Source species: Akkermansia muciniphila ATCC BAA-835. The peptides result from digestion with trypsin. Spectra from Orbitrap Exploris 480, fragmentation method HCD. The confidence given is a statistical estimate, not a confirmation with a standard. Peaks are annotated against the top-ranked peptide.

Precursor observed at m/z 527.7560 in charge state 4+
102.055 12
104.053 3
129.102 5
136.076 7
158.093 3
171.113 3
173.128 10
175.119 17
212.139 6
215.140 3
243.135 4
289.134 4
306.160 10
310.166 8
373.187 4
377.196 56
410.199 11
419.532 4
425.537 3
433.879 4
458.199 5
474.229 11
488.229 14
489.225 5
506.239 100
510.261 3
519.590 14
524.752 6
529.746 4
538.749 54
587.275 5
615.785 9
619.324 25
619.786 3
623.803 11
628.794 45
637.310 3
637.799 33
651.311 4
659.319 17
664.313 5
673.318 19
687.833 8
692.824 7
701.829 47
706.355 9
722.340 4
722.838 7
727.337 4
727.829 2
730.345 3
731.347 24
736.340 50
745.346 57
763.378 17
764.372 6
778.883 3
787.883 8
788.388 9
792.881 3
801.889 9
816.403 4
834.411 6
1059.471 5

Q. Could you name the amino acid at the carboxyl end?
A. Arginine, symbol R.

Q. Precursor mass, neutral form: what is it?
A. First m/z − 1.00728, then × 4: 2106.995 Da.

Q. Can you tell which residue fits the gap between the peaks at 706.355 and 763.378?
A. The observed gap, 57.023, agrees with the residue mass of glycine (G), 57.021.

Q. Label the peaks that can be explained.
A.
- 175.12: y1
- 306.16: y2
- 377.20: y3
- 506.24: y4
- 619.32: y5
- 310.17: y5^2
- 706.36: y6
- 763.38: y7
- 834.41: y8
- 458.20: b4
- 474.23: b7^2
- 538.75: b8^2
- 587.28: b9^2
- 637.80: b10^2
- 425.54: b10^3
- 673.32: b11^2
- 701.83: b12^2
- 745.35: b13^2
- 801.89: b14^2
- 158.09: y1-NH3
- 289.13: y2-NH3
- 488.23: y4-H2O
- 373.19: y7-H2O^2
- 816.40: y8-H2O
- 1059.47: b8-NH3
- 529.75: b8-H2O^2
- 628.79: b10-H2O^2
- 664.31: b11-H2O^2
- 692.82: b12-H2O^2
- 736.34: b13-H2O^2
- 792.88: b14-H2O^2
- 102.06: a1
- 215.14: LE-CO internal
- 243.14: LE internal
- 104.05: imm(M)

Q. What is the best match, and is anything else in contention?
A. ERGDRWFEPTAGSLEAMR, secure, 99%

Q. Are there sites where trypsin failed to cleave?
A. n = 2; after R2 and R5.

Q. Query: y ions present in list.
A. y1, y2, y3, y4, y5, y6, y7 and y8.

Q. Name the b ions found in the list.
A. b4, b7, b8, b9, b10, b11, b12, b13 and b14.

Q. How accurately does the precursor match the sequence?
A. Theory gives m/z 527.7549; the error is then +2.1 ppm.